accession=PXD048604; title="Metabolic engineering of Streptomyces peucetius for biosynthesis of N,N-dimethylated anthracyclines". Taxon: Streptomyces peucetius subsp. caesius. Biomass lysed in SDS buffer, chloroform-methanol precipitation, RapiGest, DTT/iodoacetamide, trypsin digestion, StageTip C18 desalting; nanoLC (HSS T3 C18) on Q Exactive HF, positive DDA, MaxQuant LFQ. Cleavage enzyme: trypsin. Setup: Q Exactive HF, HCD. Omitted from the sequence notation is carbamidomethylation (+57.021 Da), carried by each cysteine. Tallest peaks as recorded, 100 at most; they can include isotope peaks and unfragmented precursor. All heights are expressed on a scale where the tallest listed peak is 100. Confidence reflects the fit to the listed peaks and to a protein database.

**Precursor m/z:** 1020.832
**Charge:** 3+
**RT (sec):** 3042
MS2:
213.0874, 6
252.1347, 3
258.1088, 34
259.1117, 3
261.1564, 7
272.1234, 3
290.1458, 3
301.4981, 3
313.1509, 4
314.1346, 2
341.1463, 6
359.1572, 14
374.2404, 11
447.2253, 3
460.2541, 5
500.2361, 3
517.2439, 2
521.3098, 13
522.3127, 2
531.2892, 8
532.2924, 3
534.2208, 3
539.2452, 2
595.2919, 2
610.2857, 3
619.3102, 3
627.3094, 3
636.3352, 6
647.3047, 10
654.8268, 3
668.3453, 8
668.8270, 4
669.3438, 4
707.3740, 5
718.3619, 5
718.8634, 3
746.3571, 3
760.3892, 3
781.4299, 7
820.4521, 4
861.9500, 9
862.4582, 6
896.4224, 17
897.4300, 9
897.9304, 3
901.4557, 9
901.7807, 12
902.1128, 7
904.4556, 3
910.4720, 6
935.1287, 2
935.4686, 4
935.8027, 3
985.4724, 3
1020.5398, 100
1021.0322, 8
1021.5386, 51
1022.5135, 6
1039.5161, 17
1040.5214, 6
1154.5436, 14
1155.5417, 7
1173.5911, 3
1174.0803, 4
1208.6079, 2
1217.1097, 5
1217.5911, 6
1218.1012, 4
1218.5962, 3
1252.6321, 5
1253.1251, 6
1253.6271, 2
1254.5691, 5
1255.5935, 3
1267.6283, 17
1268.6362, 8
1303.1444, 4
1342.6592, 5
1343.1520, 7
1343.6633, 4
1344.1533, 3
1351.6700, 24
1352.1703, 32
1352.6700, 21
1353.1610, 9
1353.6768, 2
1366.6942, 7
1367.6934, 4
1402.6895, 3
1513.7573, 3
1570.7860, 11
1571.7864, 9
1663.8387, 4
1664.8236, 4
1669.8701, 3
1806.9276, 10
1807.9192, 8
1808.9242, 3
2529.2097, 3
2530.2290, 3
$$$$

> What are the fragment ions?
258.1088	b3+
259.1117	b3+ iso1
290.1458	y2+
341.1463	b4-H2O+
359.1572	b4+
447.2253	y8-NH3++
460.2541	y4+
531.2892	y5+
532.2924	y5+ iso1
539.2452	b6-H2O+
610.2857	b7-H2O+
668.3453	y6+
669.3438	y6+ iso1
781.4299	y7+
910.4720	y8+
935.1287	y27+++
935.4686	y27+++ iso1
935.8027	y27+++ iso2
985.4724	b11+
1039.5161	y9+
1040.5214	y9+ iso1
1154.5436	y10+
1155.5417	y10+ iso1
1173.5911	y22++
1208.6079	y23-NH3++
1217.1097	y23++
1252.6321	y24++
1253.1251	y24++ iso1
1253.6271	y24++ iso2
1254.5691	b14+
1267.6283	y11+
1268.6362	y11+ iso1
1303.1444	y25++
1342.6592	y26-H2O++
1343.1520	y26-H2O++ iso1
1343.6633	y26-H2O++ iso2
1344.1533	y26-H2O++ iso3
1351.6700	y26++
1352.1703	y26++ iso1
1352.6700	y26++ iso2
1353.1610	y26++ iso3
1366.6942	y12+
1367.6934	y12+ iso1
1513.7573	y13+
1570.7860	y14+
1571.7864	y14+ iso1
1669.8701	y15+
1806.9276	y16+
1807.9192	y16+ iso1
1808.9242	y16+ iso2

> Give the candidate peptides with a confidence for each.
DAATPTASGGRPGDHVGFVLDEELHAAVDR
Confidence in the match: high